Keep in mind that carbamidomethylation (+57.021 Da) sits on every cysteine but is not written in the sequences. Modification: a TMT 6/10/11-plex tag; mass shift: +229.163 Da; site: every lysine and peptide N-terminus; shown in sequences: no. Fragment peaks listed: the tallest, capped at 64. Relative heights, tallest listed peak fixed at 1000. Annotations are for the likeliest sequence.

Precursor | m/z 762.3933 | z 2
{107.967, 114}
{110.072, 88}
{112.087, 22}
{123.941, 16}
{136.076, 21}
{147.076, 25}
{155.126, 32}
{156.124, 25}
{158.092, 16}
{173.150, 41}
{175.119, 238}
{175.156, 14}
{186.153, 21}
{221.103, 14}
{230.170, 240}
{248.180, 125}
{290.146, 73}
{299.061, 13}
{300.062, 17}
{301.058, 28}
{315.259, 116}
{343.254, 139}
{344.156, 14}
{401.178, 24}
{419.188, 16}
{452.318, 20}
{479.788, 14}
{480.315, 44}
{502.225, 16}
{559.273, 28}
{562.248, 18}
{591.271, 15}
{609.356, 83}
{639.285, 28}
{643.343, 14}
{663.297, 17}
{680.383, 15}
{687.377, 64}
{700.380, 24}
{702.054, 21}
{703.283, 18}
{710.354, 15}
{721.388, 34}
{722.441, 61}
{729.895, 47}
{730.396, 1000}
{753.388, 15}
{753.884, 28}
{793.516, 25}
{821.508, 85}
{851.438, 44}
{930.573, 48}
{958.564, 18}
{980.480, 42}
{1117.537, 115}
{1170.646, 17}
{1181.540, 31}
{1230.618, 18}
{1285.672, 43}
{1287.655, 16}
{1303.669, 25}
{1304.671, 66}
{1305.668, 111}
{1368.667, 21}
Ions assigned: 175.12: y1 +R | 290.15: y2 +D | 419.19: y3 +E | 703.28: y5 +HM(ox) | 1181.54: y9 | 591.27: y9++ | 343.25: b1 +I | 480.32: b2 +H | 609.36: b3 +E | 722.44: b4 +L | 821.51: b5 +V | 958.56: b6 +H | 479.79: b6++ | 158.09: y1-NH3 | 401.18: y3-H2O | 502.23: y4-CH4SO | 639.29: y5-CH4SO | 851.44: y7-CH4SO | 980.48: y8-CH4SO | 1117.54: y9-CH4SO | 559.27: y9-CH4SO++ | 1170.65: b8-CH4SO | 1285.67: b9-CH4SO | 315.26: a1 | 452.32: a2 | 793.52: a5 | 930.57: a6 | 730.40: precursor-CH4SO++ | 753.39: precursor-H2O++ | 753.88: precursor-NH3++ | 110.07: immonium H | 112.09: immonium R-NH3 | 230.17: whole tag
Call: IHELVHM(ox)EDR 99%
Elemental formula: C62[13C]4H107N18[15N]O20S | Monoisotopic mass: 1522.7765 Da | Precursor error: -2.9 ppm | Bonds covered: 9 of 9 | From protein: Cryptocyanin (A0A0A6ZD98) | Order not shown by the fragments: none

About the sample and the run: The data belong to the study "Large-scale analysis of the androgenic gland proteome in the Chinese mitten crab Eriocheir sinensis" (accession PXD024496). The sample material stems from Eriocheir sinensis. Proteome profiling of the androgenic gland of the Chinese mitten crab, part of a genome project that combined multiple omics to study sexual development. Androgenic gland samples from three crabs were analysed with no experimental groups. Recorded for this sample: material: androgenic gland. The peptides come from proteins digested with trypsin. These are HCD spectra acquired on Q Exactive HF.